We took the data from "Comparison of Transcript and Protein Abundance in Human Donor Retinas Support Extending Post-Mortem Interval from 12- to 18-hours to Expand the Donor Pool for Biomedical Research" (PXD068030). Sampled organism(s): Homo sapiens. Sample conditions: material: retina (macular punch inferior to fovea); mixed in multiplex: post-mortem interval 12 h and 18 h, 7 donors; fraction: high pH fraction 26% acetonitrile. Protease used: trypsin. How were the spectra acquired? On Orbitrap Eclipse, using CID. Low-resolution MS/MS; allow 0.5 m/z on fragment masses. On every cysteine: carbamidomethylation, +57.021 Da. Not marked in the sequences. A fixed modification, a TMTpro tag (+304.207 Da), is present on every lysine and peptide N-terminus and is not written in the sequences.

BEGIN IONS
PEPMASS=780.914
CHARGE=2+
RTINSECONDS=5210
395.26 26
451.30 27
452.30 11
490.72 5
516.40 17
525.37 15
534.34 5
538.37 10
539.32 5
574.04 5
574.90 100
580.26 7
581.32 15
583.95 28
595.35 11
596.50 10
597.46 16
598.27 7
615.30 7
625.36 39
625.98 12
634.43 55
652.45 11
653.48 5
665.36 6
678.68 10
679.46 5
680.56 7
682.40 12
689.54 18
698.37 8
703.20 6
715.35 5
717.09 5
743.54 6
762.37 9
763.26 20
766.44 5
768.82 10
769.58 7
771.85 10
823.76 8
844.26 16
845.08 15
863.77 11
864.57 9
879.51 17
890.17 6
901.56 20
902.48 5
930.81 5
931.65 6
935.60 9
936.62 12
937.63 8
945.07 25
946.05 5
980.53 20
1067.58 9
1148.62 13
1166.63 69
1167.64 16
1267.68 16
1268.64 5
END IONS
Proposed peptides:
1. ANFELTSVTQF 99%
Protein match: DCC-interacting protein 13-beta (APPL2, Q8NEU8)
Position in protein: 556-566
Organism: Homo sapiens
Neutral mass: 1559.813 Da
Order not fixed by the main ion series: A1-E4, Q10-F11
Assignments:
* 395.26 = y3
* 581.32 = y5
* 665.36 = y6-NH3
* 682.40 = y6
* 766.44 = b4
* 771.85 = parent-H2O^2
* 879.51 = b5
* 980.53 = b6
* 1067.58 = b7
* 1148.62 = b8-H2O
* 1166.63 = b8
* 1167.64 = b8 13C
* 1267.68 = b9
* 1268.64 = b9 13C